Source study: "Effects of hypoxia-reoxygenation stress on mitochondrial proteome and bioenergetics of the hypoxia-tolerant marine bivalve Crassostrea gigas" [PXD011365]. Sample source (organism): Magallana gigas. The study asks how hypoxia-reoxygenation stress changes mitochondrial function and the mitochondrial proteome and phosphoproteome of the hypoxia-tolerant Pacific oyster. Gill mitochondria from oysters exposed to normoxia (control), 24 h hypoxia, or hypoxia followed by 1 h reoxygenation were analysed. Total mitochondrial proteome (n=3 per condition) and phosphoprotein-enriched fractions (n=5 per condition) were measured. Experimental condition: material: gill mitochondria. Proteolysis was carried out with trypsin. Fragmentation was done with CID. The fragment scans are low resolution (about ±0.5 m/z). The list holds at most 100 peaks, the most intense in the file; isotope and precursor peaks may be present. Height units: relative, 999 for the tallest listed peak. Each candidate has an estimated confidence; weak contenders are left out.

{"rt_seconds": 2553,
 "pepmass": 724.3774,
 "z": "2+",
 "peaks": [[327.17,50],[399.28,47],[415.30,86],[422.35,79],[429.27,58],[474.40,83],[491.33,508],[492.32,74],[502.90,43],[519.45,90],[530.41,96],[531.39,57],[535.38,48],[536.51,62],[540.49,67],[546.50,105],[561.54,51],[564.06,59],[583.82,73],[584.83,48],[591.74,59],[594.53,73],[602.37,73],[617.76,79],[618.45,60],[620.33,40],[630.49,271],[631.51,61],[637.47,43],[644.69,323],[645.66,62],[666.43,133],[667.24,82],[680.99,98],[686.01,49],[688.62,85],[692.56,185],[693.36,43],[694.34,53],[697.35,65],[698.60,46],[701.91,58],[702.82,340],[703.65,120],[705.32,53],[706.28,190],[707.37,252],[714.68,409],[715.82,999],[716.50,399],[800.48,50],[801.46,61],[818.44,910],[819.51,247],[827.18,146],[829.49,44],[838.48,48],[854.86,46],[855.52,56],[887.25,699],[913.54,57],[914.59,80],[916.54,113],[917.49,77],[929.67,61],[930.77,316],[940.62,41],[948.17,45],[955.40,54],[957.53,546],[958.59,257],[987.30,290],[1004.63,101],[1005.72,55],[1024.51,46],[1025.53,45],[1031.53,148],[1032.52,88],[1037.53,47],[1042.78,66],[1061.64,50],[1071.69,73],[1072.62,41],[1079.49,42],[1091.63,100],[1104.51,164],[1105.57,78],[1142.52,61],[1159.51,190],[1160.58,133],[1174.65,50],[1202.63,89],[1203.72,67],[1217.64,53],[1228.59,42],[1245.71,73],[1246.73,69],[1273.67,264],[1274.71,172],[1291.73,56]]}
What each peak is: 491.33 = y4+, 620.33 = y5+, 818.44 = y7+, 327.17 = b3+, 474.40 = b4+, 630.49 = b5+, 957.53 = b8+, 1071.69 = b9+, 1202.63 = b10+, 1273.67 = b11+, 801.46 = y7-NH3+, 1104.51 = y9-NH3+, 1217.64 = y10-NH3+, 940.62 = b8-NH3+, 1174.65 = a10+, 1245.71 = a11+, 715.82 = p-H2O++, 492.32 = y4+ 13C, 631.51 = b5+ 13C, 819.51 = y7+ 13C, 958.59 = b8+ 13C, 1072.62 = b9+ 13C, 1105.57 = y9-NH3+ 13C, 1203.72 = b10+ 13C, 1274.71 = b11+ 13C
Top candidate: VNLFRPTENMAR, probability 0.99
Modified residues: none
Chemical formula: C62H102N20O18S
Intensity explained: 40%
Cleavages seen: 8 of 11
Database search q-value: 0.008
Neutral mass: 1446.740 Da